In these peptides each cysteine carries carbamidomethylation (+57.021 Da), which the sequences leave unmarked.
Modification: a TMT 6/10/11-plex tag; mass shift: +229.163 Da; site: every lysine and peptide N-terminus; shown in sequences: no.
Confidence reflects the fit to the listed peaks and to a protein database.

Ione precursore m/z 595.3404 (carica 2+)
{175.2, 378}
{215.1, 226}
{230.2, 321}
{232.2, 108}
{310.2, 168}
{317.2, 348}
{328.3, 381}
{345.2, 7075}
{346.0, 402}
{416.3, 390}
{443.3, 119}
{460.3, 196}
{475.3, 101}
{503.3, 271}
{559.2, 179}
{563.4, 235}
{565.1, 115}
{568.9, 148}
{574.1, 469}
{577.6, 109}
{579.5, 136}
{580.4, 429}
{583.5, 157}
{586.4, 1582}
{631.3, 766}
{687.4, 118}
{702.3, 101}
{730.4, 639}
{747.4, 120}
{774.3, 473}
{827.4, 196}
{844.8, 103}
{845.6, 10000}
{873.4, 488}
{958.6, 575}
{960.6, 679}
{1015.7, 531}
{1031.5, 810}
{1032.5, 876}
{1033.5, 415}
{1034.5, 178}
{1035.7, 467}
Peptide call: SVSQVDLGR [0.99]
Mods: only the fixed ones; Precursor mass error: -0.2 ppm; Explained intensity: 77%; Cleavages seen: 8 of 8; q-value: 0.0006; Precursor neutral mass: 1188.666 Da; Order not fixed by the main ion series: none
Annotated peaks:
- 175.2: y1
- 215.1: y2-NH3
- 232.2: y2
- 317.2: b1
- 328.3: y3-NH3
- 345.2: y3
- 416.3: b2
- 503.3: b3
- 586.4: prec-H2O^2
- 631.3: b4
- 730.4: b5
- 774.3: y7
- 845.6: b6
- 873.4: y8
- 958.6: b7
- 1015.7: b8

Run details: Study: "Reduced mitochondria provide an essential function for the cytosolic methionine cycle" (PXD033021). Sampled organism(s): Paratrimastix pyriformis. Sample conditions: material: cells; tmt channels: differential centrifugation subcellular fractions (LOPIT). The peptides come from proteins digested with trypsin. The fragmentation method was CID, and the measurements were made on Orbitrap Fusion. MS2 resolution: low (0.5 m/z tolerance).